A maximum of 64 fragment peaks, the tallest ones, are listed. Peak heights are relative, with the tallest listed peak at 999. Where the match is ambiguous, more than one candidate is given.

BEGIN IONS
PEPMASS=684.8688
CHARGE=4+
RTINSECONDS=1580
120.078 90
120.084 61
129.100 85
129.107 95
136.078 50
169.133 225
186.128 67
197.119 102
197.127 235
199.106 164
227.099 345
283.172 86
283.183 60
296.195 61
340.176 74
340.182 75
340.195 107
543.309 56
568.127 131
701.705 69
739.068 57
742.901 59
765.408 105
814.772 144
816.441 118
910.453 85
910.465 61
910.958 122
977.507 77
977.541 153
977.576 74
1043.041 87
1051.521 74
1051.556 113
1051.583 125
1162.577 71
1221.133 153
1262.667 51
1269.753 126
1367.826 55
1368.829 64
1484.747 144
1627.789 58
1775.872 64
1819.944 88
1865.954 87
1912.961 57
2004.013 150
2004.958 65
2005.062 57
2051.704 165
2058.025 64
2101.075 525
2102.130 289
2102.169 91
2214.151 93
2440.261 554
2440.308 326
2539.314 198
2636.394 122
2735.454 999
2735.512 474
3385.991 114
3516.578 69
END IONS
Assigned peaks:
977.541 → y7
1484.747 → y12
742.901 → y12^2
816.441 → y13^2 +F
1819.944 → y15 +ST
910.453 → y15^2
2005.062 → y17 +GK
2102.130 → y18 +P
1051.521 → y18^2
739.068 → y19^3 +L
1221.133 → y21^2 +PE
197.127 → b2 +VP
296.195 → b3 +V
1162.577 → y9-17
1262.667 → y10-18
1043.041 → y18-17^2
1627.789 → b16-17
169.133 → a2
283.183 → int(PGK)
120.078 → imm F
910.958 → y15^2 isotope
Best candidate: VPVPELPGKSTFFGTSDEFIEKRR
Match confidence: good
Elemental formula: C125H194N32O37 | Monoisotopic mass: 2735.4283 Da | Error: +6.5 ppm | Bonds covered: 9 of 23 | Taxon: Homo sapiens

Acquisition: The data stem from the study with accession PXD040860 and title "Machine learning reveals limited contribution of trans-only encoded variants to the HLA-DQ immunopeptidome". The sample originates from Homo sapiens. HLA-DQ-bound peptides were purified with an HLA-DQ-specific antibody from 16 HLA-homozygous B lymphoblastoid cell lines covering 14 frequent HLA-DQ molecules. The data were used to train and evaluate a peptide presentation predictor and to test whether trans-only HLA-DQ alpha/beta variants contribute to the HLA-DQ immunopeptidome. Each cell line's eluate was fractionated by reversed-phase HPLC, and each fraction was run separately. Recorded for this sample: run type: fraction series; strain: IHW09063; material: HLA-homozygous B lymphoblastoid cells; medium: RPMI with 15% fetal bovine serum and sodium pyruvate; extract: HLA-DQ-bound peptides (SPVL3 antibody affinity eluate); fraction: RP-HPLC fraction 23. The spectra come from peptides that were not subjected to protease digestion. Analysis was carried out on TripleTOF 5600.